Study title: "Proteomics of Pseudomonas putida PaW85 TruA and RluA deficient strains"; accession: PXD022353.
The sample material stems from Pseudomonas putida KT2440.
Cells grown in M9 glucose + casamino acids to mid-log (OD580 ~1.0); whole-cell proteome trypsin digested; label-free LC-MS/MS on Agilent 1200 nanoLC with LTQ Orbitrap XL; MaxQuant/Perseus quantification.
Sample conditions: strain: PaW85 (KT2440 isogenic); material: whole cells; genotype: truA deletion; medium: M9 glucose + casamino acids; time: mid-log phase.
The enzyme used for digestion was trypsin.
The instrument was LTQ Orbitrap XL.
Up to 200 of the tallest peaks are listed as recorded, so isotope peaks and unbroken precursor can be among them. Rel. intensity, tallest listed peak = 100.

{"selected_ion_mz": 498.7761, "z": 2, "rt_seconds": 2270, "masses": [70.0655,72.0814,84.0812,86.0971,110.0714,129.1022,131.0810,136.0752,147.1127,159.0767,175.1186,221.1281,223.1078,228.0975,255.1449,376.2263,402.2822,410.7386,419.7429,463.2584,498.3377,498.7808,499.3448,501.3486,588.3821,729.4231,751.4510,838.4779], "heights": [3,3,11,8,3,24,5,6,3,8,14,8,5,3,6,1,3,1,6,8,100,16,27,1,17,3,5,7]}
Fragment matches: 72.08 (immonium V), 84.08 (immonium K-NH3), 131.08 (a2), 136.08 (immonium Y), 159.08 (b2), 175.12 (y1), 228.10 (b3-H2O), 376.23 (y6++), 402.28 (y3), 410.74 (y7-H2O++), 419.74 (y7++), 463.26 (y8++), 498.78 (precursor++), 501.35 (y4), 588.38 (y5), 751.45 (y6), 838.48 (y7)
Proposed sequence: ASSYSVVKR
Match confidence: very strong, 99%
Alternative assignments: none close
Elemental formula: C43H73N13O14; Error: -2.4 ppm; Intensity explained: 38%; Cleavages seen: 7 of 8; Organism: Pseudomonas putida; Observed mass: 995.538 Da